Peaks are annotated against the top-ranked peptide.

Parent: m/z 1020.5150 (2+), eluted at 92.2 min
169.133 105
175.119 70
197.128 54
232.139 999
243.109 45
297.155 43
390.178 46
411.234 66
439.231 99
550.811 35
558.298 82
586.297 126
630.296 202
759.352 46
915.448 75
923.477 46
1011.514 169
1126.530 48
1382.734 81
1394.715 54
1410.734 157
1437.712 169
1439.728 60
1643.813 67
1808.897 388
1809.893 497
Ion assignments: 175.119 y1+ +R, 232.139 y2+ +G, 630.296 y5+ +PWD, 759.352 y6+ +E, 915.448 y7+ +R, 197.128 b2+ +PV, 439.231 b6+, 586.297 b7+ +F, 1410.734 b14+, 1808.897 b17+ +PWD, 1126.530 y9-NH3+, 1437.712 y12-NH3+, 169.133 a2+, 411.234 a6+, 1382.734 a14+, 1011.514 parent-H2O++, 243.109 int(GGGA), 1809.893 b17+ isotope
Top candidate: PVGGGAFPTIVEREPWDGR
Confidence: strong, 90%
Chemical formula: C92H138N26O27
Precursor error: -3.4 ppm
Backbone bonds with an ion: 8 of 18
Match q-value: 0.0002
Protein: Protein disulfide-isomerase A6 (PDIA6, Q15084)
Species: Homo sapiens

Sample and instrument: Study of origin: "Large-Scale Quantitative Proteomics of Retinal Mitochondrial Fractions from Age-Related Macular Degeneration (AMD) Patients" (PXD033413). Species of origin: Homo sapiens. The sample: material: retinal pigment epithelium, organelle-enriched fraction; clinical group: no AMD (Minnesota Grading System stage 1). enzyme=trypsin. For these measurements the instrument was Orbitrap Fusion Lumos.